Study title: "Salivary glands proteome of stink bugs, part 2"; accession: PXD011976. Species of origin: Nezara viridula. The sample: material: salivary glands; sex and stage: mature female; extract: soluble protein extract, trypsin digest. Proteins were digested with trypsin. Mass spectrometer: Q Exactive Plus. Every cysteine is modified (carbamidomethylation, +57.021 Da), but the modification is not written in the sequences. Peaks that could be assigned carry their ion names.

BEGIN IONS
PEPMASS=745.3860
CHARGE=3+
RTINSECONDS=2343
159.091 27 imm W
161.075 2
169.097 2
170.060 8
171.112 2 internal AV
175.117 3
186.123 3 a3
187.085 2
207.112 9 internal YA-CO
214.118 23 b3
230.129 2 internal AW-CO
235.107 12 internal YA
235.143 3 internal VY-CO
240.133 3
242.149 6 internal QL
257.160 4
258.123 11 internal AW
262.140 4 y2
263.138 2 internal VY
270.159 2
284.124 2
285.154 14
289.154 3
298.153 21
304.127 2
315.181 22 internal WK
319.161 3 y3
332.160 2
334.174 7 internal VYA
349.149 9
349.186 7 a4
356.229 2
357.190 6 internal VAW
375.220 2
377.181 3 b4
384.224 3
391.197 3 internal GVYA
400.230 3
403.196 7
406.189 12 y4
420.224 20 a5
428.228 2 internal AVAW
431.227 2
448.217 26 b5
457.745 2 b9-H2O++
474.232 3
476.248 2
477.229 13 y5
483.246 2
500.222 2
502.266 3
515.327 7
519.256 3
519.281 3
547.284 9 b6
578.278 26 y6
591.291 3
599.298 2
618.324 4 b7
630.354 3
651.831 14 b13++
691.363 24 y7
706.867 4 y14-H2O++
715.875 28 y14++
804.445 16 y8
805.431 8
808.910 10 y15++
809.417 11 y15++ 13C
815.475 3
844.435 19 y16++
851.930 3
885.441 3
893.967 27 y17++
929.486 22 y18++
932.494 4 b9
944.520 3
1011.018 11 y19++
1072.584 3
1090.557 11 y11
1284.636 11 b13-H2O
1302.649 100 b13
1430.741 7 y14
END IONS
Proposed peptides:
1. GGVYAVAWKPDGTQLLTASGDK [almost certain, 99%]
PTMs: none
Molecular formula: C100H156N26O32
Error: -0.8 ppm
Share of listed intensity explained: 79%
Cleavages seen: 16 of 21
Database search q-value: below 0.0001
Protein match: Actin-interacting protein 1 (NEZAVI_LOCUS8595, A0A9P0MNC7)
Position in protein: 234-255
Species: Nezara viridula
Neutral mass: 2233.136 Da
Order taken from the database: G1-V3, P10-D11, G12-T13, D21-K22